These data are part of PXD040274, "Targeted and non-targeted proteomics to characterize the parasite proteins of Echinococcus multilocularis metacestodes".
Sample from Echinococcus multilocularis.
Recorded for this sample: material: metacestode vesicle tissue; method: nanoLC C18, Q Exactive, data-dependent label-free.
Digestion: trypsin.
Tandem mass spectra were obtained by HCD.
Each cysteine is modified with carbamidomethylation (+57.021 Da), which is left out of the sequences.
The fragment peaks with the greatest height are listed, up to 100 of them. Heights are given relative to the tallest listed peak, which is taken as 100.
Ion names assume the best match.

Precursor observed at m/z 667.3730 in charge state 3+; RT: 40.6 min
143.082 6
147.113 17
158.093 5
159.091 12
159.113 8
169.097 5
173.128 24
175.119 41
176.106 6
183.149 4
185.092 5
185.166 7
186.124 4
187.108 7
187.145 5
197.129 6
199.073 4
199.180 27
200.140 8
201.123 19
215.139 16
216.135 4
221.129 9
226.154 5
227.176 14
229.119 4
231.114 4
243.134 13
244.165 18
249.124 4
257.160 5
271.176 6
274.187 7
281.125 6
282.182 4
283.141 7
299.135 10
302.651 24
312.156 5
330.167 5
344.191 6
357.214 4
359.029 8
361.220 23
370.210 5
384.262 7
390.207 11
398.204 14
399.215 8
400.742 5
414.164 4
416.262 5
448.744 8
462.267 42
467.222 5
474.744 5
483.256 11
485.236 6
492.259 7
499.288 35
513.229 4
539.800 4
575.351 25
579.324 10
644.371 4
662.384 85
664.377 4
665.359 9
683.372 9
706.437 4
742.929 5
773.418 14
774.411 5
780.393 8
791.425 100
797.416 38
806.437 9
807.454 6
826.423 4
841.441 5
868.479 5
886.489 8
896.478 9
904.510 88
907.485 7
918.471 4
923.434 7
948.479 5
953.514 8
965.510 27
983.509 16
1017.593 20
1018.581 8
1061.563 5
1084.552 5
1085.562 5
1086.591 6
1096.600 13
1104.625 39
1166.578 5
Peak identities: 175.119 -> y1+ | 274.187 -> y2+ | 361.220 -> y3+ | 462.267 -> y4+ | 575.351 -> y5+ | 662.384 -> y6+ | 791.425 -> y7+ | 904.510 -> y8+ | 1017.593 -> y9+ | 1104.625 -> y10+ | 143.082 -> b2+ | 271.176 -> b3+ | 384.262 -> b4+ | 499.288 -> b5+ | 683.372 -> b7+ | 797.416 -> b8+ | 399.215 -> b8++ | 896.478 -> b9+ | 448.744 -> b9++ | 983.509 -> b10+ | 492.259 -> b10++ | 1096.600 -> b11+ | 158.093 -> y1-NH3+ | 257.160 -> y2-NH3+ | 344.191 -> y3-NH3+ | 644.371 -> y6-H2O+ | 773.418 -> y7-H2O+ | 665.359 -> b7-H2O+ | 780.393 -> b8-NH3+ | 390.207 -> b8-H2O++ | 965.510 -> b10-H2O+ | 483.256 -> b10-H2O++ | 539.800 -> b11-H2O++ | 159.113 -> int(VS-CO) | 169.097 -> int(VS-H2O) | 173.128 -> int(SI-CO) | 185.092 -> int(PS) | 187.108 -> int(VS) | 187.145 -> int(LT-CO) | 197.129 -> int(LT-H2O) | 199.180 -> int(IL-CO) | 200.140 -> int(AK) | 201.123 -> int(SI) | 215.139 -> int(LT) | 227.176 -> int(IL) | 229.119 -> int(LD) | 243.134 -> int(LE) | 281.125 -> int(PSN-H2O) | 299.135 -> int(PSN) | 312.156 -> int(LES-H2O) | 330.167 -> int(LES) | 357.214 -> int(KLD) | 398.204 -> int(PSNV) | 414.164 -> int(DPSN) | 485.236 -> int(PSNVS)
What it could be:
#1 AAKLDPSNVSILESLTSVR (prob. 0.99)
Modified residues: none
Chemical formula: C86H150N24O30
Mass error: +1.1 ppm
Backbone bonds with an ion: 16 of 18
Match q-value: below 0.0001
Protein: Stress-induced-phosphoprotein 1 (EmuJ_000264900, A0A087W2F4)
Location: 140-158
Organism: Echinococcus multilocularis
Observed mass: 1999.097 Da
Order not shown by the fragments: P6-S7